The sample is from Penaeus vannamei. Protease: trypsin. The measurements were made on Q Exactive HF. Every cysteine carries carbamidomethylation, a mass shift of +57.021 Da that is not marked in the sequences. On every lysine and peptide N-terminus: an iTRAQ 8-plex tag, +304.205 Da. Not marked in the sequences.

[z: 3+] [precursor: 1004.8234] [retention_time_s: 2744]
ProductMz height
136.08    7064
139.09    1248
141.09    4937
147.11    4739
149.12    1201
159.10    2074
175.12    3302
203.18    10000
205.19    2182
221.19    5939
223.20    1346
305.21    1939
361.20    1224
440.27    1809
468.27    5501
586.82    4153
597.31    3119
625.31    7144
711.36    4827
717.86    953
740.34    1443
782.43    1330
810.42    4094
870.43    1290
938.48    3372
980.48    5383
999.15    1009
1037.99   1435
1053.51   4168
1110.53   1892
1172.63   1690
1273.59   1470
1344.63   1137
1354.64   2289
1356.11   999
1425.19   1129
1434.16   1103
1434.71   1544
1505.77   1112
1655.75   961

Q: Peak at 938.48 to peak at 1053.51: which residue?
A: Gap of 115.03 observed, consistent with residue mass 115.03 for aspartate (D).

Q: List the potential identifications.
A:
* YENVQDGYAYAFDKDTYWR - very strong

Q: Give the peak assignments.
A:
ion	m/z
Imm-Y	136.08
y1	175.12
y2	361.20
a1	440.27
b1	468.27
y6(2+)	586.82
b2	597.31
y4	625.31
b3	711.36
y8(2+)	717.86
y5	740.34
a4	782.43
b4	810.42
y11(2+)	870.43
b5	938.48
y13(2+)	980.48
precursor-17(3+)	999.15
y14(2+)	1037.99
b6	1053.51
b7	1110.53
y6	1172.63
b8	1273.59
b9	1344.63
y8	1434.71
y9	1505.77

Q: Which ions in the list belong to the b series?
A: b1, b2, b3, b4, b5, b6, b7, b8 and b9.